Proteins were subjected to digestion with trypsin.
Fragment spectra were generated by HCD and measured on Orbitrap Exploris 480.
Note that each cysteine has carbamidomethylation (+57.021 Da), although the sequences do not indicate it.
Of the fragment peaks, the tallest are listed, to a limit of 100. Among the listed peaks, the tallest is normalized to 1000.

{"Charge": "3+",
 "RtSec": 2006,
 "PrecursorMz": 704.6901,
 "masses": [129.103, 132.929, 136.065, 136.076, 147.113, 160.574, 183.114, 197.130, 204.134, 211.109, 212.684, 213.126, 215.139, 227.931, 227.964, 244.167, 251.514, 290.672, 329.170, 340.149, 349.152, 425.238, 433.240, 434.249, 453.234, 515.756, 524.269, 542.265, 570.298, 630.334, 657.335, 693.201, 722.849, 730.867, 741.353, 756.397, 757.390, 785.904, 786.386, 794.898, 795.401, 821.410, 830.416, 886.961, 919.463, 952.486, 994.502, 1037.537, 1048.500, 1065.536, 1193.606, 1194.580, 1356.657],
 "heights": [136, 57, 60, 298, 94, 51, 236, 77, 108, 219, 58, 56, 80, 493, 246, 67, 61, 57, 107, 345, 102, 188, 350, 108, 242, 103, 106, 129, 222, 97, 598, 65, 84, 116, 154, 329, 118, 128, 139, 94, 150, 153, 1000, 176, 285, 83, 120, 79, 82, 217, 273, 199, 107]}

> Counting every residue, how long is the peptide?
Residue count: 20.

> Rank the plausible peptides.
1) (pyro)-QVEIAQREGAQYVSHGATGK: 99%

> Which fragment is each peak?
y1-H2O (129.103), imm(Y) (136.076), y1 (147.113), a2 (183.114), y2 (204.134), b2 (211.109), y7^2+ (329.170), b3 (340.149), a4 (425.238), y5 (433.240), b4 (453.234), y10-NH3^2+ (515.756), b5 (524.269), y6 (570.298), y7 (657.335), y14^2+ (730.867), y8 (756.397), y15-H2O^2+ (785.904), y15-NH3^2+ (786.386), y15^2+ (794.898), y15^2+ 13C (795.401), y16-H2O^2+ (821.410), y16^2+ (830.416), y17^2+ (886.961), y9 (919.463), b9 (994.502), a10 (1037.537), b10-NH3 (1048.500), b10 (1065.536), b11 (1193.606), b12 (1356.657)

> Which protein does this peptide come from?
Argininosuccinate synthase (GW7_16540, G5AMV5, Heterocephalus glaber), residues 152 to 171; number of other genes with the same peptide: 1.

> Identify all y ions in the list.
y1, y2, y5, y6, y7, y8, y9, y14, y15, y16 and y17.

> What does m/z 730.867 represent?
The peak at m/z 730.867 belongs to y14^2+, i.e. the last 14 residues (REGAQYVSHGATGK), charge 2+.